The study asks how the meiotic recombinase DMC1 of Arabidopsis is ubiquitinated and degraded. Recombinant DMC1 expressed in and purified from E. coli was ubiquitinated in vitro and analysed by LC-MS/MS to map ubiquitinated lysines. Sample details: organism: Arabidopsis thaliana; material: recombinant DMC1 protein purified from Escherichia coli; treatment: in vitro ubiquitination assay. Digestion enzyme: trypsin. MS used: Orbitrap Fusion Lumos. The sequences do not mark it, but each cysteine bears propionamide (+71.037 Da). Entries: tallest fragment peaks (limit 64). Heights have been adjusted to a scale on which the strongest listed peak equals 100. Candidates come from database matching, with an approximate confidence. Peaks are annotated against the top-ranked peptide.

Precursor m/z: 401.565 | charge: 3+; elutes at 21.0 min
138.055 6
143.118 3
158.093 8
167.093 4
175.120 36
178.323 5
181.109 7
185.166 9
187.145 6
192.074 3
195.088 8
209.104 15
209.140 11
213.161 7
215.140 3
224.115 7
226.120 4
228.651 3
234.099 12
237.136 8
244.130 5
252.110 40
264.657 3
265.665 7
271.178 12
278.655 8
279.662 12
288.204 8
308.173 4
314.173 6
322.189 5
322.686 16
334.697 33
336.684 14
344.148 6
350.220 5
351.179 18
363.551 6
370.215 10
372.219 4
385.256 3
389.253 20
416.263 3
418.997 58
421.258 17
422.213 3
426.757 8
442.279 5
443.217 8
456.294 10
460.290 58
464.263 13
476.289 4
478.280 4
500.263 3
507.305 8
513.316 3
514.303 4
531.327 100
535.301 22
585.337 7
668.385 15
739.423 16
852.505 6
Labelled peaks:
y1 +R 175.120
y2 +I 288.204
y3 +T 389.253
y4 +A 460.290
y5 +A 531.327
y6 +H 668.385
y6^2 334.697
y7 +A 739.423
y7^2 370.215
y8 +L 852.505
y8^2 426.757
y9^2 +V 476.289
y10^3 +H 363.551
b3 +GGH 252.110
b4 +V 351.179
b5 +L 464.263
b6 +A 535.301
b7^2 +H 336.684
y1-17 158.093
y2-17 271.178
y4-18 442.279
y5-18 513.316
y5-17 514.303
b3-18 234.099
a3 224.115
a6 507.305
int(GH-28) 167.093
int(AH-28) 181.109
int(VL-28) 185.166
int(TI-28) 187.145
int(GH) 195.088
int(AH) 209.104
int(HV-28) 209.140
int(VL) 213.161
int(TI) 215.140
int(AAT-18) 226.120
int(HV) 237.136
int(AAT) 244.130
int(LAH) 322.189
int(HVL) 350.220
int(HVLA) 421.258
Call: GGHVLAHAATIR
Posterior probability: 0.99
PTMs: none | Chemical formula: C52H87N19O14 | Calculated monoisotopic mass: 1201.6680 Da | Intensity explained: 76% | Bonds covered: 10 of 11 | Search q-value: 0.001 | Measured neutral mass: 1201.673 Da | Cleavage: one end was not made by the enzyme